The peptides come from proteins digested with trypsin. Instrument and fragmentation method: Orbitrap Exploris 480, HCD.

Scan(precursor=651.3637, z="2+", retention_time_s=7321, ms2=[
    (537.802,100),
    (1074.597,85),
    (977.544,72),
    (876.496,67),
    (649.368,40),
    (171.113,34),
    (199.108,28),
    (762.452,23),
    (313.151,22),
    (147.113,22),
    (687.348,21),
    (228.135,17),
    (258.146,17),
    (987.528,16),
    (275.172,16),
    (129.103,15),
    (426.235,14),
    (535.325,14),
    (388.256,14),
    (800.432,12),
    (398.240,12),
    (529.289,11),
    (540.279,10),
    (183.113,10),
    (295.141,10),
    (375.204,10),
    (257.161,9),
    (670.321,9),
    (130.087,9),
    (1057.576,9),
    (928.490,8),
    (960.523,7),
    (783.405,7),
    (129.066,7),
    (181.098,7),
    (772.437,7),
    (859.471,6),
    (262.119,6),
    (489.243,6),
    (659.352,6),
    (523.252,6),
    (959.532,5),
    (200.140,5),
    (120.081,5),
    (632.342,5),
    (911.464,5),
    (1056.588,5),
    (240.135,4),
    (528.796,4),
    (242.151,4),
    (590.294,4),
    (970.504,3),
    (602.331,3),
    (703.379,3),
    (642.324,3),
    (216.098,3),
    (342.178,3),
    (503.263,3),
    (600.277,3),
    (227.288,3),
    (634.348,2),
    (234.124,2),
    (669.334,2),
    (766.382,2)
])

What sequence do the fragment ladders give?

The precursor m/z of 651.3637 at charge 2+ translates to a neutral mass of 1300.713 Da.

From a start of water plus a proton (19.018), the y ions read from the C-terminal end:
y1 147.113: +128.095 = K
y2 275.172: +128.059 = Q
y3 388.256: +113.084 = L/I
y4 535.325: +147.069 = F
y5 649.368: +114.043 = N
y6 762.452: +113.084 = L/I
y7 876.496: +114.044 = N
y8 977.544: +101.048 = T
y9 1074.597: +97.053 = P
The whole peptide (MH+) lies 227.12 above the last y ion, matching a gap consistent with A + R, or L/I + N, or Q + V

b series, N-terminal end first, starting from the mass of a proton (1.007):
b ion 129.066: +128.059 = a gap consistent with Q, or A + G
b ion 228.135: +99.069 = V
b ion 426.235: +198.100 = a gap consistent with P + T
b ion 540.279: +114.044 = N

That gives (128.059 Da)VPTNLNFLQK; these steps do not settle the rest. Leu and Ile weigh the same, so both are written L.

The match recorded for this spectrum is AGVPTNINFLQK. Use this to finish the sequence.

AG accounts for the 128.059 gap (calc. 128.059).
The peptide's calculated mass is 1300.714 Da.

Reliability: confident
Annotated peaks: imm. F = 120.081 | b2 = 129.066 | y1-H2O = 129.103 | y1-NH3 = 130.087 | y1 = 147.113 | internal-PT-CO = 171.113 | internal-PT-H2O = 181.098 | internal-PT = 199.108 | a3 = 200.140 | internal-TN = 216.098 | b3 = 228.135 | internal-NF-CO = 234.124 | internal-LQ = 242.151 | y2-H2O = 257.161 | y2-NH3 = 258.146 | internal-NF = 262.119 | y2 = 275.172 | internal-PTN-H2O = 295.141 | internal-PTN = 313.151 | internal-NIN = 342.178 | internal-INF = 375.204 | y3 = 388.256 | a5 = 398.240 | b5 = 426.235 | internal-NFLQ = 503.263 | b6-NH3 = 523.252 | y9-H2O++ = 528.796 | y9-NH3++ = 529.289 | y4 = 535.325 | y9++ = 537.802 | b6 = 540.279 | y5-NH3 = 632.342 | y5 = 649.368 | internal-PTNINF = 687.348 | y6 = 762.452 | y7-NH3 = 859.471 | y7 = 876.496 | y8-H2O = 959.532 | y8-NH3 = 960.523 | y8 = 977.544 | y9-H2O = 1056.588 | y9-NH3 = 1057.576 | y9 = 1074.597